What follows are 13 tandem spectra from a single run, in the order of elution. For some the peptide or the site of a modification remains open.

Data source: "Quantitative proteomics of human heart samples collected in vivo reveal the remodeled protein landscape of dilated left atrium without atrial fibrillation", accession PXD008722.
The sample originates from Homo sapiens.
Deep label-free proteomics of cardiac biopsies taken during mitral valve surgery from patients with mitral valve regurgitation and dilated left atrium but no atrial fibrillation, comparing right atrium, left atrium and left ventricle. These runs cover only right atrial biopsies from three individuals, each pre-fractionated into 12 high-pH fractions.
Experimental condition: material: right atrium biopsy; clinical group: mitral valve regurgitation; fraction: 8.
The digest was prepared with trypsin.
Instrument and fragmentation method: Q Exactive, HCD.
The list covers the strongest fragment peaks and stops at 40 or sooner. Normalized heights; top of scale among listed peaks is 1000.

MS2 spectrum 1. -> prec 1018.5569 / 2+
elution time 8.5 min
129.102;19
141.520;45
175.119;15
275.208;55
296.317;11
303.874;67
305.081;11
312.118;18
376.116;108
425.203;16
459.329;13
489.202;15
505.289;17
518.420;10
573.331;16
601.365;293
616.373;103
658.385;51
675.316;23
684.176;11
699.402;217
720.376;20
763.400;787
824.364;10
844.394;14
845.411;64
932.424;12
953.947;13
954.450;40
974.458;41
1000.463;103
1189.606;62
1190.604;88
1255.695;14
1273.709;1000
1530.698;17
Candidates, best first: unassigned
Observed mass: 2035.099 Da

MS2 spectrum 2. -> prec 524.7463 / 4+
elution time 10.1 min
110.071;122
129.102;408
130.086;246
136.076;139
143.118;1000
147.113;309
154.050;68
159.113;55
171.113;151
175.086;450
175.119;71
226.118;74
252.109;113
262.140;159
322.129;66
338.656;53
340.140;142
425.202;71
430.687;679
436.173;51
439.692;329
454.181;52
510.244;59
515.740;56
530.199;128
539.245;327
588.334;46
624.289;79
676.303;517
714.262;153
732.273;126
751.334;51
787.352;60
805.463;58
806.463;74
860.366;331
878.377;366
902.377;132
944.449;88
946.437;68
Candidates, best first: no reliable match
Observed mass: 2094.956 Da

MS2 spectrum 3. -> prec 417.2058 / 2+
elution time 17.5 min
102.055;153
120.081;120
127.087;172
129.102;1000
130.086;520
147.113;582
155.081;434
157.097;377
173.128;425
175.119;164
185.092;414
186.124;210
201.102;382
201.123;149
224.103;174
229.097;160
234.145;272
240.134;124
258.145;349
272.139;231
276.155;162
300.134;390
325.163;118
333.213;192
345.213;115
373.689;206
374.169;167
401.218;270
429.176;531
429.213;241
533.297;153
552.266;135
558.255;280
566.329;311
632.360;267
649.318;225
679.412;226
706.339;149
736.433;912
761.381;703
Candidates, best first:
1. SPFPEEK	more likely than not
Observed mass: 832.397 Da
Peak identities: y1-H2O 129.102; y1 147.113; y1-NH3 130.086; b2 185.092; a2 157.097; y2-H2O 258.145; b5 558.255; a4 401.218; b4 429.213; y5 649.318; y6++ 373.689; FPE internal 374.169; y2 276.155; imm(E) 102.055; imm(F) 120.081; y5++ 325.163

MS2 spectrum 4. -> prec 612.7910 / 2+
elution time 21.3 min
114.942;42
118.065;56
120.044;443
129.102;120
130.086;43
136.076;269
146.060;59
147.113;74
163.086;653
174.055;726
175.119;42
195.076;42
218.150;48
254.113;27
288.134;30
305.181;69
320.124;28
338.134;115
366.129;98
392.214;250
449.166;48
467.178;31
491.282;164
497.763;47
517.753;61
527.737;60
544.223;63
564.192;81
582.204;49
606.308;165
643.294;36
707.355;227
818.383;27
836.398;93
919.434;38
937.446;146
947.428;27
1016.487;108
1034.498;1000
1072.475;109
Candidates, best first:
1. GMGGAMDLVSSAK isolated at M+1	more likely than not
Observed mass: 1223.567 Da (M+1 peak)
Peak identities: y4 392.214; y5 491.282; y1-H2O 129.102; y1 147.113; y3 305.181; y2 218.150; y1-NH3 130.086

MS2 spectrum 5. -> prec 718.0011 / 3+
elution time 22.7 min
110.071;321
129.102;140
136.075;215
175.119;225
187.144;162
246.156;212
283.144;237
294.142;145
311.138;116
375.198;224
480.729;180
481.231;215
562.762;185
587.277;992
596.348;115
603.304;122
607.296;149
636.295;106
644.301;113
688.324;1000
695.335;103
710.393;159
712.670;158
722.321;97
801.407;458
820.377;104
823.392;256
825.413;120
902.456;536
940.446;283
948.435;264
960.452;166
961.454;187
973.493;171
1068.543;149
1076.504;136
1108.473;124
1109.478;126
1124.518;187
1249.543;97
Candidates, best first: not identified
Observed mass: 2150.981 Da

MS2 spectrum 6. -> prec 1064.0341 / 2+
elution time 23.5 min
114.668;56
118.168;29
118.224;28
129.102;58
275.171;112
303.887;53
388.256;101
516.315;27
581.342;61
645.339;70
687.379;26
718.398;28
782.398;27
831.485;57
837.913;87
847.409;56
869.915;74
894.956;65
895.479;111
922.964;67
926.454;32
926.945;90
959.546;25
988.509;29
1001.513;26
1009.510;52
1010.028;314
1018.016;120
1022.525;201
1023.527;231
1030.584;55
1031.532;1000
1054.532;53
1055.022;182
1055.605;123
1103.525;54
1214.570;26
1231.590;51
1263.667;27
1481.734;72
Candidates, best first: unknown
Observed mass: 2126.054 Da

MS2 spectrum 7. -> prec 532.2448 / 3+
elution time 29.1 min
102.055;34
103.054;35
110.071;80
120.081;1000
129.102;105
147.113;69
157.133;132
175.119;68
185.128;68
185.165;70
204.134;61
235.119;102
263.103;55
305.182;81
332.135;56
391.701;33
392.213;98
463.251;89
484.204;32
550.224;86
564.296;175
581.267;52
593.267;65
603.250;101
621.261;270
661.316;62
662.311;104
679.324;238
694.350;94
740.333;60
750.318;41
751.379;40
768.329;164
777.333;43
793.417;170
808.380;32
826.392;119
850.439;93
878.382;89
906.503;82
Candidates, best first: none found
Observed mass: 1593.713 Da
Seems to contain ions of: HPDEAAFFDTASTGK/3 at m/z 531.91, with y1 147.113; y2 204.134; b2 235.119; y3 305.182; y4 392.213; y5 463.251; b5 550.224; y6 564.296; b6 621.261; y7 679.324; b7 768.329; y8 826.392

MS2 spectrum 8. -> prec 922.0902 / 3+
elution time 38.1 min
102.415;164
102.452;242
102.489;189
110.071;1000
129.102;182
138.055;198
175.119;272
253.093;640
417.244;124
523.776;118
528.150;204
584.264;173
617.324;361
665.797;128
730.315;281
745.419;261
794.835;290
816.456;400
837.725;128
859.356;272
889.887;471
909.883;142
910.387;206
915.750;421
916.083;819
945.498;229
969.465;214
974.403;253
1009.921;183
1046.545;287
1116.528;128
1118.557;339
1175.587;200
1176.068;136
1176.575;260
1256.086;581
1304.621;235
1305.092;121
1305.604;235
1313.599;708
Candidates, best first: no reliable match
Observed mass: 2763.249 Da

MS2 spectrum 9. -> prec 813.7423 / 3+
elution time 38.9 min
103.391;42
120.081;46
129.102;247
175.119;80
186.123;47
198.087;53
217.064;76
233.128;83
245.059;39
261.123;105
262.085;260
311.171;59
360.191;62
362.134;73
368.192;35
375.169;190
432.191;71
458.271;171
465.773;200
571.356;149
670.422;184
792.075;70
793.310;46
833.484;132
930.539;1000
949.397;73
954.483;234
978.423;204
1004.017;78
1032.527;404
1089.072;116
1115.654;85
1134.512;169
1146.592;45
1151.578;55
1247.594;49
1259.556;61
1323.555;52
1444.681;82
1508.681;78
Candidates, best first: no confident match
Observed mass: 2438.205 Da

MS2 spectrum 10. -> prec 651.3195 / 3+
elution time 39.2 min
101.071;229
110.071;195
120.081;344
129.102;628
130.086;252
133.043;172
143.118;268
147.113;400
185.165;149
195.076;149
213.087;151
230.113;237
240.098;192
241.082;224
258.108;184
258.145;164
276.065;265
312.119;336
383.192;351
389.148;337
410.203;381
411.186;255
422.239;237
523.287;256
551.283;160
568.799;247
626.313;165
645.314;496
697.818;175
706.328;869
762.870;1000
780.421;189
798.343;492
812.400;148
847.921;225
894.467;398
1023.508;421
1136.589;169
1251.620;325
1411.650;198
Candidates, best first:
1. QEAVIC(cam)DLENKTEFQK	almost certain
Chemical formula: C83H134N22O30S
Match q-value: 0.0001
Protein: Unconventional myosin-XVIIIb (MYO18B, Q8IUG5)
Location: 1968-1983
Observed mass: 1950.937 Da
Order not shown by the fragments: Q1-E2, K11-T12, F14-Q15
Peak identities: y12++ 762.870; y11++ 706.328; y1-H2O 129.102; precursor-H2O+++ 645.314; b7-H2O 798.343; y8 1023.508; y1 147.113; y7 894.467; b4-H2O 410.203; imm(F) 120.081; IC(cam)D internal 389.148; b3-NH3 312.119; y10 1251.620; C(cam)D internal 276.065; b5-H2O 523.287; b4-NH3 411.186; y1-NH3 130.086; y9++ 568.799; a2 230.113; y3 422.239; a1 101.071; y14++ 847.921; b2-NH3 241.082; y11 1411.650; b2-H2O 240.098; y6 780.421; b2 258.108; y11-NH3++ 697.818; imm(C(cam)) 133.043; y9 1136.589; y10++ 626.313; y2-NH3 258.145; y4 551.283; y13++ 812.400

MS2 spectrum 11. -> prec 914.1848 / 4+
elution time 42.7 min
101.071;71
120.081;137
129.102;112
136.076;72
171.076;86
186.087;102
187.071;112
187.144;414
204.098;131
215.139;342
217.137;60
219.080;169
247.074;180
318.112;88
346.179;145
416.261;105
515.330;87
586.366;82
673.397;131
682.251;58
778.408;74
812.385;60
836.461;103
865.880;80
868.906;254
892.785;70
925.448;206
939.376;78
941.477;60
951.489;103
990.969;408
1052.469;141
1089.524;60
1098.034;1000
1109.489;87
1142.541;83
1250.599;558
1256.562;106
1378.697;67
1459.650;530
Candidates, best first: unidentified
Observed mass: 3652.710 Da

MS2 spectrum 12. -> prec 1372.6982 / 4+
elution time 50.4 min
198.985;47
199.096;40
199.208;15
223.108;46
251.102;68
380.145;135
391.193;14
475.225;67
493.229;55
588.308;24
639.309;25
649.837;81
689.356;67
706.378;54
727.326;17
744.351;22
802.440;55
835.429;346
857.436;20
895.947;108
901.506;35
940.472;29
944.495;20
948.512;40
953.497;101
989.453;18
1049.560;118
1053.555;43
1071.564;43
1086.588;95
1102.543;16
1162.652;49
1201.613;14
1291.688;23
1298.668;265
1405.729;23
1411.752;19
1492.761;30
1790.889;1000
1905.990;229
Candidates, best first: unknown
Observed mass: 5486.764 Da

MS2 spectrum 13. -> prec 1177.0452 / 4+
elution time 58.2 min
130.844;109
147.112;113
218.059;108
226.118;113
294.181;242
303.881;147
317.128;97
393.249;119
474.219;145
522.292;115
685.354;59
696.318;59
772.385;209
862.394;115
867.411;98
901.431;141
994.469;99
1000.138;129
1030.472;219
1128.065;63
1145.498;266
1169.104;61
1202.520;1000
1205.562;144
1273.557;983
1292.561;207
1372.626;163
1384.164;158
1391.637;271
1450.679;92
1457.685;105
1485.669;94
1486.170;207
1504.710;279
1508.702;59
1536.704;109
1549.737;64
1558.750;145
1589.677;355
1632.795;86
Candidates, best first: no confident match
Observed mass: 4704.152 Da